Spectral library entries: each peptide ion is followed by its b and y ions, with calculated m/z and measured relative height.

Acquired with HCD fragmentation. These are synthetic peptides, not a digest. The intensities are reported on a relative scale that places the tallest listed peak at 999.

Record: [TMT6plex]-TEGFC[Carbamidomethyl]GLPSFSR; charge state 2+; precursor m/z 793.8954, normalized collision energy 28
175.119 589 y1
262.151 120 y2
331.218 569 b1
409.219 70 y3
460.260 809 b2
496.251 50 y4
517.282 210 b3
593.304 709 y5
664.350 260 b4
706.388 70 y6
763.410 280 y7
824.381 200 b5
881.402 470 b6
923.440 200 y8
994.487 999 b7
1070.509 80 y9
1127.530 450 y10
1178.571 100 b9
1256.573 230 y11
1325.640 40 b10
1412.672 100 b11

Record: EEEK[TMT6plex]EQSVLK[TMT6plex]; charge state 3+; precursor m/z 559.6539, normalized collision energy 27
245.184 30 y2 2+
259.092 60 b2
294.718 20 y3 2+
373.200 40 b4 2+
376.276 460 y1
388.135 20 b3
402.263 30 y5 2+
437.721 60 b5 2+
489.360 999 y2
501.751 150 b6 2+
545.267 190 b7 2+
588.428 360 y3
594.801 70 b8 2+
645.413 110 y7 2+
651.343 20 b9 2+
675.460 579 y4
709.935 80 y8 2+
745.393 90 b4
803.519 70 y5
874.436 90 b5
932.561 30 y6
1002.494 10 b6

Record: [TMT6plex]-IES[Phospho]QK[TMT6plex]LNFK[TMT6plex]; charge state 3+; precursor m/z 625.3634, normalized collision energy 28
343.254 120 b1
376.276 130 y1
472.297 140 b2
523.344 90 y2
562.810 250 b5 2+
618.397 839 y6 2+
619.352 999 b6 2+
637.387 170 y3
676.373 70 b7 2+
701.897 80 y7 2+
749.907 40 b8 2+
750.471 140 y4

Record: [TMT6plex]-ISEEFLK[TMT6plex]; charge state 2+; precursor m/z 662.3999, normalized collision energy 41
343.254 609 b1
376.276 919 y1
430.286 320 b2
489.360 430 y2
559.329 509 b3
636.428 360 y3
688.371 999 b4
765.471 180 y4
835.440 490 b5
894.513 110 y5
948.524 170 b6
981.545 350 y6

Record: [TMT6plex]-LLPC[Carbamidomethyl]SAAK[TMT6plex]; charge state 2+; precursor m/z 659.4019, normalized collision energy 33
343.254 959 b1
376.276 200 y1
383.210 10 y5 2+
431.736 80 y6 2+
447.313 150 y2
456.338 999 b2
488.278 50 y7 2+
518.350 90 y3
605.382 140 y4
713.422 30 b4
765.413 70 y5
800.454 30 b5
862.465 889 y6
871.491 40 b6
942.528 20 b7
975.549 150 y7

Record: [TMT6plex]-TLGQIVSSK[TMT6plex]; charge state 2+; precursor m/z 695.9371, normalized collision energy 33
331.218 999 b1
376.276 430 y1
444.302 709 b2
463.308 380 y2
501.323 340 b3
550.340 899 y3
629.382 729 b4
649.408 819 y4
742.466 549 b5
762.492 390 y5
841.534 350 b6
890.551 120 y6
928.567 110 b7
947.572 400 y7
1015.599 50 b8
1060.656 240 y8

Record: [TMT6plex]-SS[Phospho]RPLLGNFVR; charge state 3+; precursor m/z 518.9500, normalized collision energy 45
175.119 999 y1
274.187 70 y2
317.202 90 b1
421.256 120 y3
458.274 50 y8 2+
535.299 60 y4
567.797 30 b8 2+
592.320 549 y5
705.404 340 y6
818.488 120 y7
915.541 320 y8

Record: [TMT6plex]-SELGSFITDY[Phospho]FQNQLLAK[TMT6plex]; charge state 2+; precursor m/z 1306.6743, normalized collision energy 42
317.202 420 b1
376.276 769 y1
446.245 999 b2
447.313 669 y2
559.329 360 b3
560.397 420 y3
616.350 410 b4
673.481 230 y4
703.382 689 b5
801.540 90 y5
850.451 649 b6
915.582 120 y6
963.535 400 b7
1043.641 50 y7
1064.583 80 b8
1179.609 420 b9
1422.639 50 b10

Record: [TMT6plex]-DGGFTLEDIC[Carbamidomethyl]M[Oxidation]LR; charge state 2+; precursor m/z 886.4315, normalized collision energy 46
175.119 999 y1
288.203 200 y2
402.219 260 b2
459.240 330 b3
606.308 480 b4
707.356 579 b5
708.353 130 y5
820.440 190 b6
949.483 150 b7
1064.510 609 b8
1065.507 190 y8
1177.594 40 b9

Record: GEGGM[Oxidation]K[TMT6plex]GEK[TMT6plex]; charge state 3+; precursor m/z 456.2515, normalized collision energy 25
187.071 290 b2
244.093 60 b3
301.114 30 b4
376.276 430 y1
403.207 190 b6 2+
431.718 30 b7 2+
448.150 40 b5
460.302 829 y4 2+
496.239 60 b8 2+
505.318 190 y2
533.820 220 y5 2+
562.340 899 y3
590.842 999 y7 2+